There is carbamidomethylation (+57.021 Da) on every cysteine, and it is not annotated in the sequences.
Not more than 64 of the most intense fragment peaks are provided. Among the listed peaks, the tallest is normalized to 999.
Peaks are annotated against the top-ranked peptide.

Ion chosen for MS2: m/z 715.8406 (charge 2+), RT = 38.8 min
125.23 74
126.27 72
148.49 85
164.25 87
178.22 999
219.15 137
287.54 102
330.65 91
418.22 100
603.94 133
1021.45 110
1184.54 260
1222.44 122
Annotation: [(219.15, "a2"), (1021.45, "y8"), (1184.54, "y9")]
Candidate: FVYEK[GG]TGGCQK, 45%; alternatively FVYEKTGGCQK[GG], 15%
Localization is not certain.

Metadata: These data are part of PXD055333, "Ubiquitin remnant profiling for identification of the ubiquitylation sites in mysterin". The sample was taken from Homo sapiens. Sample conditions: strain: HEK293T; material: cells; extract: K-ε-GG ubiquitin remnant peptide enrichment. Digest: trypsin. MS instrument: Orbitrap Fusion Lumos | fragmentation: HCD.